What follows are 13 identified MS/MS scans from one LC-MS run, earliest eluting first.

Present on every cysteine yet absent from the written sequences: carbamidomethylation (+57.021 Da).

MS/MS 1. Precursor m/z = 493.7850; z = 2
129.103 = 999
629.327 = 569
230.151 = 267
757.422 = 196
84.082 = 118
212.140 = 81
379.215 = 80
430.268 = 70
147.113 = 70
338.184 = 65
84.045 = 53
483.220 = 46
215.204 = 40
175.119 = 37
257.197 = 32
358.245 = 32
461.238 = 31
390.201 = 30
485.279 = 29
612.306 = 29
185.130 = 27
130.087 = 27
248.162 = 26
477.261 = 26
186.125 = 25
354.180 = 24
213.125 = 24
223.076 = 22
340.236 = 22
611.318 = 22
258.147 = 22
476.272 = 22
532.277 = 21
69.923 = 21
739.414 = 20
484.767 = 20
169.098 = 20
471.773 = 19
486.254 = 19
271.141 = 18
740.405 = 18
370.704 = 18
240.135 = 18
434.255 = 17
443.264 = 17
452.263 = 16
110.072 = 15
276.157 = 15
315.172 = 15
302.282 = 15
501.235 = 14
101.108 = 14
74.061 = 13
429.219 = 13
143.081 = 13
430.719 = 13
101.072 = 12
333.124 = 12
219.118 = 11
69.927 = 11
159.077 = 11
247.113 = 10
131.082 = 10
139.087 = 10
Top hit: TKKPAANEK, 0.99
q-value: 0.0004 | Protein match: ATP synthase subunit beta, chloroplastic (atpB, D1J7B4) | Position in protein: 2-10
Fragment annotation: [(74.06, "a1"), (84.05, "Imm-E-18"), (84.08, "Imm-K-17"), (101.11, "Imm-K"), (129.10, "y1-18"), (130.09, "y1-17"), (143.08, "AA internal"), (147.11, "y1"), (169.10, "PA internal"), (212.14, "b2-18"), (213.13, "b2-17"), (230.15, "b2"), (240.14, "PAA internal"), (257.20, "KK internal"), (258.15, "y2-18"), (276.16, "y2"), (315.17, "y6^2"), (340.24, "b3-18"), (354.18, "PAAN internal"), (358.25, "b3"), (370.70, "y7-17^2"), (379.22, "y7^2"), (390.20, "y3"), (434.26, "y8-18^2"), (443.26, "y8^2"), (461.24, "y4"), (483.22, "PAANE internal"), (485.28, "precursor-17^2"), (532.28, "y5"), (611.32, "y6-18"), (612.31, "y6-17"), (629.33, "y6"), (739.41, "y7-18"), (740.41, "y7-17"), (757.42, "y7")]

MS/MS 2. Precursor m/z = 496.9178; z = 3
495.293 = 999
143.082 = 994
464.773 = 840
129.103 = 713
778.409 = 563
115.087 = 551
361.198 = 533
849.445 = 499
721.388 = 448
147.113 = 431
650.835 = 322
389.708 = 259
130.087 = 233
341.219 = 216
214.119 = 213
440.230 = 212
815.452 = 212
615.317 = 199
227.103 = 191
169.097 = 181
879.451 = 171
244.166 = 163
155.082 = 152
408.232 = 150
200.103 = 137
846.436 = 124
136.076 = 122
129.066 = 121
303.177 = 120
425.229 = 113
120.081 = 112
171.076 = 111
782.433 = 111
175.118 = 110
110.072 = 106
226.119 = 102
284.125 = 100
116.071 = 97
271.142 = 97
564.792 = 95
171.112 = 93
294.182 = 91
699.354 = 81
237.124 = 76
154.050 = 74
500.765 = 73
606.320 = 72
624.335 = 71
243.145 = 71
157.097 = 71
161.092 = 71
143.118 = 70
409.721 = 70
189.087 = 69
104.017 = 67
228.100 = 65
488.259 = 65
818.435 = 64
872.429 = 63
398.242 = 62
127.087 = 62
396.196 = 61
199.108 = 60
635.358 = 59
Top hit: STATQIERPSDAGR, 0.90
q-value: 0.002 | Protein match: BRO1 domain-containing protein (Esi_0017_0013, D7FMH5) | Position in protein: 24-37
Fragment annotation: [(161.09, "a2"), (171.08, "b2-18"), (175.12, "y1"), (189.09, "b2"), (303.18, "y3"), (500.77, "y9^2"), (564.79, "y10^2"), (615.32, "y11^2"), (650.84, "y12^2")]
Likely also present: AAAGPEPGPPK [z=2] - b2 143.08, y1 147.11, b3 214.12, y2 244.17, b4 271.14, y3 341.22, y4 398.24, y5 495.29, y6 624.34, y7 721.39, y8 778.41, y9 849.45

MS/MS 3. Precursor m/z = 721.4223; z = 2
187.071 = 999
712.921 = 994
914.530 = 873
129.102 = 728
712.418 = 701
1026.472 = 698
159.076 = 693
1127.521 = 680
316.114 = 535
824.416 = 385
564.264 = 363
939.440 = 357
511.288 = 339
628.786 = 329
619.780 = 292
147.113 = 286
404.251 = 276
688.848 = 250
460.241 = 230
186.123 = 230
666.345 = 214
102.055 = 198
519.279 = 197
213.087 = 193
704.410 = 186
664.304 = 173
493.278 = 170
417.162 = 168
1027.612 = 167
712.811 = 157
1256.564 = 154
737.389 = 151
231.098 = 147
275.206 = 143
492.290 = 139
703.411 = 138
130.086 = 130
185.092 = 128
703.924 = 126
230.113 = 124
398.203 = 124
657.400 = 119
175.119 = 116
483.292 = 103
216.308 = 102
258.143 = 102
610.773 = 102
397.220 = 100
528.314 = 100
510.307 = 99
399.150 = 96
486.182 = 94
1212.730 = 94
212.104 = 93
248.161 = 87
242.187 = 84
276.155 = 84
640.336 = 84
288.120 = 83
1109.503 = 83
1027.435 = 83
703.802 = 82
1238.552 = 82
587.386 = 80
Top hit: QTGKLPTEAQLKK, 0.99
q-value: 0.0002 | Protein match: Geranylgeranyl diphosphate reductase, chloroplastic (GGR, D7FRX5) | Position in protein: 364-376
Fragment annotation: [(102.06, "Imm-E"), (129.10, "y1-18"), (130.09, "y1-17"), (147.11, "y1"), (212.10, "b2-18"), (213.09, "b2-17"), (230.11, "b2"), (275.21, "y2"), (397.22, "b4-18"), (398.20, "b4-17"), (510.31, "b5-18"), (511.29, "b5-17"), (528.31, "b5"), (587.39, "y5"), (712.42, "precursor-18^2"), (712.92, "precursor-18^2 iso1"), (914.53, "y8"), (1027.61, "y9"), (1212.73, "y11")]
Likely also present: DAETSDSAFDKEK [z=2] - b2 187.07, y2 276.16, b3 316.11, y3 404.25, b4 417.16, y4 519.28, y5 666.35, y7 824.42, y8 939.44, y9 1026.47, y10 1127.52, y11 1256.56

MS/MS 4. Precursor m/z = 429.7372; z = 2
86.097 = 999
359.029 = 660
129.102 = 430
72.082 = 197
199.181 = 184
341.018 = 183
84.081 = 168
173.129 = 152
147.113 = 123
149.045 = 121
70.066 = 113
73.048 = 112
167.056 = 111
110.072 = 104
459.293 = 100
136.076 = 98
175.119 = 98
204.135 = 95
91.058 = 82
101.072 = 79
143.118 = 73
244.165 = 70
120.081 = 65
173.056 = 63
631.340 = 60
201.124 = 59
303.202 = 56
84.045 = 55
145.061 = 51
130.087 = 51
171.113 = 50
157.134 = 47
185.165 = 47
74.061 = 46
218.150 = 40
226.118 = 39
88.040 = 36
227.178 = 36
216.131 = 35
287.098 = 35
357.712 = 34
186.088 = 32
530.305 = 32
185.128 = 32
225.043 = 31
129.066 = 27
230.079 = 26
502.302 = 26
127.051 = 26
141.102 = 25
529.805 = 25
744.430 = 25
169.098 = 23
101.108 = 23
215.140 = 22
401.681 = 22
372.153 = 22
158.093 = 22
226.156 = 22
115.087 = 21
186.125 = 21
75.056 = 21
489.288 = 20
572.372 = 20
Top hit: DGGGIGVVGK, 0.99
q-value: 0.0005 | Protein match: Plant heme peroxidase family profile domain-containing protein (Esi_0064_0006, D8LR83) | Position in protein: 325-334
Fragment annotation: [(72.08, "Imm-V"), (84.08, "Imm-K-17"), (86.10, "Imm-L/I"), (88.04, "a1"), (101.11, "Imm-K"), (129.10, "y1-18"), (130.09, "y1-17"), (145.06, "a2"), (147.11, "y1"), (173.06, "b2"), (186.13, "y2-18"), (204.14, "y2"), (230.08, "b3"), (287.10, "b4"), (303.20, "y3"), (459.29, "y5"), (572.37, "y6")]

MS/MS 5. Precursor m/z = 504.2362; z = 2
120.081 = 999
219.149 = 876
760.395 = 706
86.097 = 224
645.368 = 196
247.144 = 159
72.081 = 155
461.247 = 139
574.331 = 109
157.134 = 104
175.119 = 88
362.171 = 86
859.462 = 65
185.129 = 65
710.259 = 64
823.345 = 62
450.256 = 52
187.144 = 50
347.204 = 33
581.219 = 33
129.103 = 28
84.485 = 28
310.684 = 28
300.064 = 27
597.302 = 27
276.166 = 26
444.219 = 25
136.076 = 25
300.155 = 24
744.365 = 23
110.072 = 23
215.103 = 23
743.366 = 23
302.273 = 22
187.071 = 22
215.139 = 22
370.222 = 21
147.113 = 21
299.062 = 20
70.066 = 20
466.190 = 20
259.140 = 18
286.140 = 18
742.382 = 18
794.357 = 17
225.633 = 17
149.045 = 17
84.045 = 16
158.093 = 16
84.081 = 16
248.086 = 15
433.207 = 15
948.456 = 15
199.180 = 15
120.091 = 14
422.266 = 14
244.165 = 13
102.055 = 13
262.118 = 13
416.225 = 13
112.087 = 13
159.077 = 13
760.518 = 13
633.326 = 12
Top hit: ALLEDCMR, 0.90
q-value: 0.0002 | Protein match: Proteasome subunit beta (Psb4, D8LRR1) | Position in protein: 192-199
Fragment annotation: [(84.05, "Imm-E-18"), (86.10, "Imm-L/I"), (102.06, "Imm-E"), (112.09, "Imm-R-17"), (157.13, "a2"), (158.09, "y1-17"), (175.12, "y1"), (185.13, "b2"), (466.19, "y3"), (581.22, "y4"), (710.26, "y5"), (823.35, "y6")]
Likely also present: FVDALNATR [z=2] - b2 247.14, y2 276.17, y3 347.20, b3 362.17, b4 433.21, y4 461.25, y5 574.33, y6 645.37, y7 760.40, y8 859.46

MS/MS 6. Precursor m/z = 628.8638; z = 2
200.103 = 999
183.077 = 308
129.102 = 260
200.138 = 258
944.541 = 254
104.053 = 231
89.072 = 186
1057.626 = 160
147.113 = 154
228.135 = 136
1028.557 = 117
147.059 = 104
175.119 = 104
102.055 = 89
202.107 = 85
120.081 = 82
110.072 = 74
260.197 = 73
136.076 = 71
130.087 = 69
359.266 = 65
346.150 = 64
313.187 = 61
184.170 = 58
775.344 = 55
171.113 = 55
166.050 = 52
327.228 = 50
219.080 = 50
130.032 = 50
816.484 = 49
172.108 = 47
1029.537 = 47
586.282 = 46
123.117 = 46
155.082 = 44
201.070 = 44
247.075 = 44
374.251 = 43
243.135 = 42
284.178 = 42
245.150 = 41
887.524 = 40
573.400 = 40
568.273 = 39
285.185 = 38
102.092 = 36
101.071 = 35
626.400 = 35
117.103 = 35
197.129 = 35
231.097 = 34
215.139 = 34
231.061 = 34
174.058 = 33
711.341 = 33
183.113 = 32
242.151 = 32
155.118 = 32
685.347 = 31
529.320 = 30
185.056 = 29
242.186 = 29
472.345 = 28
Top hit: AQIGANETIVLK, 0.99
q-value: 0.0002 | Protein match: ATP synthase O subunit, mitochondrial (Esi_0136_0068, D7FJT6) | Position in protein: 257-268
Fragment annotation: [(101.07, "Imm-Q"), (102.06, "Imm-E"), (129.10, "y1-18"), (130.09, "y1-17"), (147.11, "y1"), (171.11, "IG internal"), (172.11, "a2"), (183.08, "b2-17"), (197.13, "TI-18 internal"), (200.10, "b2"), (215.14, "TI internal"), (231.10, "ET internal"), (242.15, "QI internal"), (242.19, "y2-18"), (260.20, "y2"), (313.19, "b3"), (359.27, "y3"), (472.35, "y4"), (529.32, "y10^2"), (573.40, "y5"), (816.48, "y7"), (887.52, "y8"), (944.54, "y9"), (1057.63, "y10")]

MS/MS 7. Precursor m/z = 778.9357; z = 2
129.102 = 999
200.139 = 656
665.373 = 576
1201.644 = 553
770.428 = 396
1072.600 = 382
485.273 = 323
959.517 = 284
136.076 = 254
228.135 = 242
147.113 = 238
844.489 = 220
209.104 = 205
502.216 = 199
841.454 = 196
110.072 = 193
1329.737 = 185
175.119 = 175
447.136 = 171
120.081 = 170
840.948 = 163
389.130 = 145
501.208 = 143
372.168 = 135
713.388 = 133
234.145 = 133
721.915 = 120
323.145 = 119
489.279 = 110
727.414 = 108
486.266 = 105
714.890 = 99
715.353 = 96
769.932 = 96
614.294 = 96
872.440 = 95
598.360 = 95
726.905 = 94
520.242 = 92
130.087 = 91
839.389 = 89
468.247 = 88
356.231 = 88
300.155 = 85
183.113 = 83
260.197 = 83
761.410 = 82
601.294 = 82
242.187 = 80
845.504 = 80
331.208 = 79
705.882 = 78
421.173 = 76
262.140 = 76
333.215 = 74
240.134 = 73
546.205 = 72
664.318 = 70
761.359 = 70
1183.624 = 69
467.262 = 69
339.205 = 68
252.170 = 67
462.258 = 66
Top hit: NLKEIDELIRGEK, 0.99
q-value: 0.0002 | Protein match: Uncharacterized protein (Esi_0189_0025, D7FPF1) | Position in protein: 113-125
Fragment annotation: [(129.10, "y1-18"), (130.09, "y1-17"), (147.11, "y1"), (200.14, "a2"), (228.14, "b2"), (242.19, "LK internal"), (339.21, "b3-17"), (356.23, "b3"), (467.26, "b4-18"), (468.25, "b4-17"), (485.27, "b4"), (489.28, "y4"), (598.36, "b5"), (665.37, "y11^2"), (705.88, "b12^2"), (713.39, "b6"), (721.92, "y12^2"), (769.93, "precursor-18^2"), (770.43, "precursor-17^2"), (844.49, "y7"), (959.52, "y8"), (1072.60, "y9"), (1183.62, "y10-18"), (1201.64, "y10"), (1329.74, "y11")]

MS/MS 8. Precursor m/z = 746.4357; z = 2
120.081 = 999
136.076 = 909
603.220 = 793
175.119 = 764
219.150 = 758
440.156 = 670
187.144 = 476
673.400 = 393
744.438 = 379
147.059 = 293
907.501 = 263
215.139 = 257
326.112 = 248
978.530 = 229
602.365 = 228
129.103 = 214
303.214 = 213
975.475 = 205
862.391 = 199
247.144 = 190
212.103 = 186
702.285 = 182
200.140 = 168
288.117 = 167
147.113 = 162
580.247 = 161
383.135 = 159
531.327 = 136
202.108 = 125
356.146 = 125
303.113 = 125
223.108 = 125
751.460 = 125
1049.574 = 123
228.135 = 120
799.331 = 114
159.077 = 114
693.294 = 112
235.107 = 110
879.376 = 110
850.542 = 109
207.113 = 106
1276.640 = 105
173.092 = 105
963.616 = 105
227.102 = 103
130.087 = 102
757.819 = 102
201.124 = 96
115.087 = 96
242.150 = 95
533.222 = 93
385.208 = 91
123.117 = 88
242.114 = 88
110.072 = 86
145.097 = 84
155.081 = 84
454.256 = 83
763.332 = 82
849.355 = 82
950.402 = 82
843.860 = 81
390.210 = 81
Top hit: SAELQLVALHLAAR, 0.90
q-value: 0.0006 | Protein match: Ankyrin repeat domain protein (Esi_0115_0019, D7FHX1) | Position in protein: 134-147
Fragment annotation: [(110.07, "Imm-H"), (159.08, "b2"), (175.12, "y1"), (288.12, "b3"), (751.46, "y7"), (850.54, "y8"), (963.62, "y9")]
Likely also present: VFPNM(ox)DVM(ox)RPADPEETAAAYAAALDRK [z=4] - y1 147.11, b2 247.14, y2 303.21, y4 531.33, y5 602.37, y6 673.40, y7 744.44, y8 907.50, y10 1049.57

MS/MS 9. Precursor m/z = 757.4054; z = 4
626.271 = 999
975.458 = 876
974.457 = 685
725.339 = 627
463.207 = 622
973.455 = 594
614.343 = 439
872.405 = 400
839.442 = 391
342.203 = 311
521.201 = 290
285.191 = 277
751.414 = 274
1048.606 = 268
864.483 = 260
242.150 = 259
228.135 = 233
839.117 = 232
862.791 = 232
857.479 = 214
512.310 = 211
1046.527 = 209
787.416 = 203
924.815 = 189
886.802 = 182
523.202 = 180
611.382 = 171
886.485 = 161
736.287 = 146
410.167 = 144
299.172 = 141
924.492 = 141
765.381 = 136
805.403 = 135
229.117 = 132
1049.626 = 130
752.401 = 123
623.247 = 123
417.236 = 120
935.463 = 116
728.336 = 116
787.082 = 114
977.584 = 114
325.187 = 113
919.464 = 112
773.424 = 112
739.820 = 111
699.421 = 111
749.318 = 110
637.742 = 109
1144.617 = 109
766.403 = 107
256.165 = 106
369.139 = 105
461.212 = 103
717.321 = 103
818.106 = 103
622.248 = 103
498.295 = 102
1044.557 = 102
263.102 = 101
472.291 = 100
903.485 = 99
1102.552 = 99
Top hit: AALNAAGVSLAHDLKGDGM(ox)AVAILHPGWVR, 0.90
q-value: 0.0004 | Protein match: Short-chain alcohol dehydrogenase-like protein (Esi_0018_0108, D7FNL5) | Position in protein: 165-194
Fragment annotation: [(256.17, "b3"), (614.34, "y5"), (751.41, "y6"), (787.08, "y22^3"), (787.42, "y22^3 iso1"), (839.12, "y24^3"), (862.79, "y25^3"), (864.48, "y7"), (886.49, "y26^3"), (924.49, "y27^3"), (977.58, "y8"), (1044.56, "y19^2"), (1048.61, "y9")]

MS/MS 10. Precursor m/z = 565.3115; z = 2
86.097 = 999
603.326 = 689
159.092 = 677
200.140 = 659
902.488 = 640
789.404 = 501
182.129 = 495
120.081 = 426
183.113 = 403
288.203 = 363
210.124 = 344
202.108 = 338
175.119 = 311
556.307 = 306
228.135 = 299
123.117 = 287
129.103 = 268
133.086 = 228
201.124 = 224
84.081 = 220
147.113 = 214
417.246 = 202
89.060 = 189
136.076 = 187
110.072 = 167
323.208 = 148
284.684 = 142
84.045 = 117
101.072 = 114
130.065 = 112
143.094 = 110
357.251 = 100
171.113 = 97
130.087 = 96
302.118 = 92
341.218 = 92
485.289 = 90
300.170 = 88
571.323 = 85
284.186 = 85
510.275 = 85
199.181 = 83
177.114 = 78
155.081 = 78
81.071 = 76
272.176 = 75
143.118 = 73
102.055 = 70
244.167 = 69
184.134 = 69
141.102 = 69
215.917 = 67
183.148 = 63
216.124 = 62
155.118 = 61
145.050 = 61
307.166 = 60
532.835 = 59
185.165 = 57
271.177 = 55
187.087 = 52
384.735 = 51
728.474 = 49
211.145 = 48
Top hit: QVLWWELR, 0.99
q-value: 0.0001 | Protein match: Uncharacterized protein (Esi_0173_0067, D7FN35) | Position in protein: 882-889
Fragment annotation: [(84.05, "Imm-E-18"), (86.10, "Imm-L/I"), (101.07, "a1"), (102.06, "Imm-E"), (159.09, "Imm-W"), (175.12, "y1"), (200.14, "a2"), (210.12, "b2-18"), (228.14, "b2"), (271.18, "y2-17"), (272.18, "LW-28 internal"), (288.20, "y2"), (300.17, "LW internal"), (323.21, "b3-18"), (341.22, "b3"), (417.25, "y3"), (510.28, "b4-17"), (556.31, "precursor-18^2"), (603.33, "y4"), (789.40, "y5"), (902.49, "y6")]

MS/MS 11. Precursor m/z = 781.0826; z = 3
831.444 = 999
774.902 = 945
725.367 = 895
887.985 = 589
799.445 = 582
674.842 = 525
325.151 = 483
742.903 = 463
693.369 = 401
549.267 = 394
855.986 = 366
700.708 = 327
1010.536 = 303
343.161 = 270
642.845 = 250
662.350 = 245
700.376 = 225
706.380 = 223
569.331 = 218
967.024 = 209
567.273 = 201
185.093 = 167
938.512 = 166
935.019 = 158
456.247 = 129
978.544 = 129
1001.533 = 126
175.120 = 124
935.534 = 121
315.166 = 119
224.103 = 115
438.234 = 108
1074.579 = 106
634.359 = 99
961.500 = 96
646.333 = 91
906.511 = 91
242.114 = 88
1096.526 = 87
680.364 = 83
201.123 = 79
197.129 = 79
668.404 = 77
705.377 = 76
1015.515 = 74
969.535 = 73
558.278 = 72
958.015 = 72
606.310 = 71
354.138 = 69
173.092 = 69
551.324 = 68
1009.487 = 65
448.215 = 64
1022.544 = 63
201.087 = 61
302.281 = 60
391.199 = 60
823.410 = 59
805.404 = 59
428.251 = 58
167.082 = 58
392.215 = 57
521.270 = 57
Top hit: (pyro)-QLPSGTLLVTGPYSVNGVPM(ox)RR, 0.90
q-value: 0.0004 | Protein match: 60S ribosomal protein L6 (Esi_0055_0025, D7G468) | Position in protein: 61-82
Fragment annotation: [(167.08, "PS-18 internal"), (175.12, "y1"), (185.09, "PS internal"), (197.13, "a2"), (201.12, "VT internal"), (224.10, "PSG-18 internal"), (242.11, "PSG internal"), (343.16, "PSGT internal"), (391.20, "b4-18"), (448.22, "b5-18"), (456.25, "PSGTL internal"), (549.27, "b6-18"), (558.28, "y4-17"), (567.27, "b6"), (569.33, "PSGTLL internal"), (642.85, "y12-64^2"), (646.33, "y11^2"), (662.35, "b7-18"), (674.84, "y12^2"), (680.36, "b7"), (693.37, "y13-64^2"), (706.38, "y20^3"), (725.37, "y13^2"), (742.90, "y14-64^2"), (774.90, "y14^2"), (799.45, "y15-64^2"), (831.44, "y15^2"), (855.99, "y16-64^2"), (887.99, "y16^2"), (906.51, "y17-64^2"), (935.02, "y18-64^2"), (938.51, "y17^2"), (958.02, "y18-18^2"), (967.02, "y18^2"), (978.54, "y19-64^2"), (1001.53, "y19-18^2"), (1010.54, "y19^2")]

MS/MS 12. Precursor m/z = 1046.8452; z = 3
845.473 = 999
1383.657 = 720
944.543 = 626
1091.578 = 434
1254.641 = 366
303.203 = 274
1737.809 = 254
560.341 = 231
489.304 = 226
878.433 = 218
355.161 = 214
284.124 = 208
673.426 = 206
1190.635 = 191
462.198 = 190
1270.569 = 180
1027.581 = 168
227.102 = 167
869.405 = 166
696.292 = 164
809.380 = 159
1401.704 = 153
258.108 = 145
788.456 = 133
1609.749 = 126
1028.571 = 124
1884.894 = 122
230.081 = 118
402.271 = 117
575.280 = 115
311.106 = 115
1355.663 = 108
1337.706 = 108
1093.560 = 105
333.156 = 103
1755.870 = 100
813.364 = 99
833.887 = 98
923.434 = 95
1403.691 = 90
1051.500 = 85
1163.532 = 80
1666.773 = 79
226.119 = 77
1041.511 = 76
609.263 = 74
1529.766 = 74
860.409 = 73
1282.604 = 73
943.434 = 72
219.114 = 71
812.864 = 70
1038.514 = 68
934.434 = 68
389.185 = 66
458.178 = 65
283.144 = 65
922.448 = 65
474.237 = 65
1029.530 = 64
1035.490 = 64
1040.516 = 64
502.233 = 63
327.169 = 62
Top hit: GFQEILSGAHDDLPEGAFYM(ox)VGDIASVGVK, 0.99
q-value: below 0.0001 | Protein match: ATP synthase subunit beta (Esi_0327_0021, D7FXG1) | Position in protein: 470-499
Fragment annotation: [(219.11, "AF internal"), (227.10, "PE internal"), (258.11, "QE internal"), (284.12, "PEG internal"), (303.20, "y3"), (311.11, "YM(ox) internal"), (333.16, "b3"), (355.16, "PEGA internal"), (402.27, "y4"), (458.18, "FYM(ox) internal"), (462.20, "b4"), (489.30, "y5"), (502.23, "PEGAF internal"), (560.34, "y6"), (575.28, "b5"), (673.43, "y7"), (788.46, "y8"), (833.89, "b16^2"), (845.47, "y9"), (860.41, "b17-18^2"), (869.41, "b17^2"), (878.43, "y17^2"), (934.43, "b18-17^2"), (944.54, "y10"), (1027.58, "y11-64"), (1040.52, "b10"), (1041.51, "b10 iso1"), (1091.58, "y11"), (1190.64, "y12-64"), (1254.64, "y12"), (1270.57, "b12"), (1337.71, "y13-64"), (1355.66, "a13"), (1383.66, "b13"), (1401.70, "y13"), (1403.69, "y27^2"), (1529.77, "y15"), (1609.75, "b15"), (1666.77, "b16"), (1737.81, "b17"), (1755.87, "y17"), (1884.89, "b18")]

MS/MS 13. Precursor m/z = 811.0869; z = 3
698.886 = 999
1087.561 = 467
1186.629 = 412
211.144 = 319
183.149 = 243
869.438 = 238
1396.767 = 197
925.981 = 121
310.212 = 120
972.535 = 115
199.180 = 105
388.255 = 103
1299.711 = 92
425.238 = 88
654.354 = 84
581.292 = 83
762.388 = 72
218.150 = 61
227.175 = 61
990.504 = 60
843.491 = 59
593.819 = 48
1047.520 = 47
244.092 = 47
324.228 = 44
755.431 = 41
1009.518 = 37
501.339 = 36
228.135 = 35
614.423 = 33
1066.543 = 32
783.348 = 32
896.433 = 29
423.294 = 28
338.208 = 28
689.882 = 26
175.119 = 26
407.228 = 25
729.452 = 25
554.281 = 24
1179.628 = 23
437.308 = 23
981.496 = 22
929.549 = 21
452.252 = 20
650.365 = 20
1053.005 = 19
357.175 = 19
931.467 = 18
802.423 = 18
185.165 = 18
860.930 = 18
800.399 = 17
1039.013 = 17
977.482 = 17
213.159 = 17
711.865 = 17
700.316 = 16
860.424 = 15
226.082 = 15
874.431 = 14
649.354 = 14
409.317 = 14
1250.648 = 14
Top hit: (pyro)-QLLNEIDVTDHTLRPFYAFR, 0.90
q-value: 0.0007 | Protein match: PhoD-like phosphatase metallophosphatase domain-containing protein (Esi_0009_0212, D8LTV9) | Position in protein: 317-336
Fragment annotation: [(175.12, "y1"), (310.21, "a3"), (338.21, "b3"), (357.18, "LNE internal"), (452.25, "b4"), (581.29, "b5"), (654.35, "y10^2"), (711.87, "y11^2"), (762.39, "y12^2"), (800.40, "y6"), (860.42, "y14-18^2"), (860.93, "y14-17^2"), (869.44, "y14^2"), (925.98, "y15^2"), (981.50, "y16-18^2"), (990.50, "y16^2"), (1009.52, "b9"), (1039.01, "y17-17^2"), (1047.52, "y17^2")]
Likely also present: LLPLVDENDLIGLAK [z=2] - y2 218.15, b2 227.18, b3 324.23, y4 388.26, b4 437.31, y5 501.34, y6 614.42, y7 729.45, y8 843.49, y9 972.54, y10 1087.56, y11 1186.63, y12 1299.71, y13 1396.77

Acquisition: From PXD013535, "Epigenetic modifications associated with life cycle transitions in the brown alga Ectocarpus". The sample analysed here came from Ectocarpus siliculosus. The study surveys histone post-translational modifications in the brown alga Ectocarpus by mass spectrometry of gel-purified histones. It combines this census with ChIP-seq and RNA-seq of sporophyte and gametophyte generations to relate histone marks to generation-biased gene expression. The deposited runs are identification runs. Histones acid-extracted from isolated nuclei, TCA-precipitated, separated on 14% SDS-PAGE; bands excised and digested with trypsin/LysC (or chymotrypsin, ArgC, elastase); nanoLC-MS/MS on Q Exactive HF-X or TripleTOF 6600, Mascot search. Protease for the digest: trypsin. Measured on Q Exactive HF-X (HCD).